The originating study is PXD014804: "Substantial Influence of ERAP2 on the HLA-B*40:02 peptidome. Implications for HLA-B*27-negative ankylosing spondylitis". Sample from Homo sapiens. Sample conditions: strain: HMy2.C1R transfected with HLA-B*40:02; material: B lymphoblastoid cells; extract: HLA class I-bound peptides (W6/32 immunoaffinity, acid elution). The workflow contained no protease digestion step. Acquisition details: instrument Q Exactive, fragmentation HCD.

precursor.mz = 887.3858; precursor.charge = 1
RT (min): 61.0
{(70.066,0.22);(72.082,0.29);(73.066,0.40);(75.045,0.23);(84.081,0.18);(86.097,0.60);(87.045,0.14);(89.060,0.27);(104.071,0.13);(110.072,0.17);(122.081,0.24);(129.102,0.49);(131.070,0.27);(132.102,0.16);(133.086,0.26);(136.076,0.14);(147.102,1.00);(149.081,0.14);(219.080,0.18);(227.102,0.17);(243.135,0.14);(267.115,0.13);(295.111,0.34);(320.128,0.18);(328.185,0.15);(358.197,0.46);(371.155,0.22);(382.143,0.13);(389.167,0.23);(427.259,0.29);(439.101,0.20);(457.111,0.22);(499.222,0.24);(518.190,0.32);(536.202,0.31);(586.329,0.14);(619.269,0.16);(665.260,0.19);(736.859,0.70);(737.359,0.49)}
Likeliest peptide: SETAM(ox)FSV - 90%
Modifications: oxidation on M5
Molecular formula: C37H58N8O15S
Calculated monoisotopic mass: 886.3742 Da
Precursor error: +4.8 ppm
Explained intensity: 18%
Backbone bonds with an ion: 2 of 7
From protein: Protein phosphatase 1G (PPM1G, O15355)
Protein positions: 51-58
Peak labels:
  518.190 b5-H2O
  536.202 b5
  72.082 imm. V
  499.222 y4
  389.167 b4
  371.155 b4-H2O
  665.260 b6-H2O
  619.269 b6-CH4SO